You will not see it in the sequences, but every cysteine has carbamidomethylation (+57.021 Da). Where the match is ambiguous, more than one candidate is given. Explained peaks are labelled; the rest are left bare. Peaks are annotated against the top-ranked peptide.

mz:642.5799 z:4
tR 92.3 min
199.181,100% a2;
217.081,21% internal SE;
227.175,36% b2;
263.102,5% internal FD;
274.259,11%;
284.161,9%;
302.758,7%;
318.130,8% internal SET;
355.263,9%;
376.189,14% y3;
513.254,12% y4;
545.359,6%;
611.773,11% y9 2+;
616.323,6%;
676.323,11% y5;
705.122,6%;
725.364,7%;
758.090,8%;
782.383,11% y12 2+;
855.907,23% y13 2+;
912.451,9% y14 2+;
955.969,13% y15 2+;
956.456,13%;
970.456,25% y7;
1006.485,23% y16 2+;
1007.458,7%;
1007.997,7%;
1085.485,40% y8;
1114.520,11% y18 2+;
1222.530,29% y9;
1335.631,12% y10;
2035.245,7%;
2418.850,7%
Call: LILSETSIFDILHDFFYHSNR
Match probability: 99%
Mods: none; Matched intensity: 79%; Backbone bonds with an ion: 14 of 20; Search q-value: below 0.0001; Neutral mass: 2566.290 Da

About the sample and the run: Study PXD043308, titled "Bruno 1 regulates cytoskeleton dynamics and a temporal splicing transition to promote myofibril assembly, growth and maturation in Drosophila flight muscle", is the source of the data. Material from Drosophila melanogaster was analysed. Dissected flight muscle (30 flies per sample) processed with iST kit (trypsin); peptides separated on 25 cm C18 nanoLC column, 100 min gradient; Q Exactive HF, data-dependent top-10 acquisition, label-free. Conditions of this sample: material: flight muscle. Enzymatic digestion was performed using trypsin. Peptides were fragmented with HCD and the spectra were recorded on Q Exactive HF.